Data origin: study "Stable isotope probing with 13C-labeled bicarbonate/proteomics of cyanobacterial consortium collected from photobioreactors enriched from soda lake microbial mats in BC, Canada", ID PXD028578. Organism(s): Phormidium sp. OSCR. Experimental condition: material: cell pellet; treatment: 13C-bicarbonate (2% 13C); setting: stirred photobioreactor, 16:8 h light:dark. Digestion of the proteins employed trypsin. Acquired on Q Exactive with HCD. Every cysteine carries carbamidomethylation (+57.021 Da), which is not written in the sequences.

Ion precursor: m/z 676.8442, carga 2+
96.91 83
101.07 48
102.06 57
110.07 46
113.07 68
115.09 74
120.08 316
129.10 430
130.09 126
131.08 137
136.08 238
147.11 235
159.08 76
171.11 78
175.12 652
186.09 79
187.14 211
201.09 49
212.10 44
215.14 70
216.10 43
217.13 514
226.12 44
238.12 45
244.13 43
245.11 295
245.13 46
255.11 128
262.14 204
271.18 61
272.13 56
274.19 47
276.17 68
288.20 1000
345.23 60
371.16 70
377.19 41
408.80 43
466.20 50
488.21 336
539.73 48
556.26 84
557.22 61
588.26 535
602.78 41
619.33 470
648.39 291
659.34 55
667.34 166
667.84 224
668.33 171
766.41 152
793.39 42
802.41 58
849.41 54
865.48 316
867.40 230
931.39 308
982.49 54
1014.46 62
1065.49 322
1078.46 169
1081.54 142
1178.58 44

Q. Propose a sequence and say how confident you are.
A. DRTDVVYSEIR
Estimated confidence: 99%
Close rivals: nothing close

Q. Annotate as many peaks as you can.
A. 175.12 y1, 288.20 y2, 667.34 y5, 766.41 y6, 865.48 y7, 1081.54 y9, 619.33 y10²⁺, 272.13 b2, 488.21 b4, 849.41 b7, 1065.49 b9, 1178.58 b10, 271.18 y2-NH3, 255.11 b2-NH3, 667.84 precursor-H2O²⁺, 668.33 precursor-NH3²⁺, 102.06 imm(E), 136.08 imm(Y)

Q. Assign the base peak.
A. What appears at m/z 288.20 is y2, namely the last 2 residues (IR), charge 1+.

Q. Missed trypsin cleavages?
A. Cleavage did not occur after R2; the total is 1.

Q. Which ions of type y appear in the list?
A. y1, y2, y5, y6, y7, y9 and y10.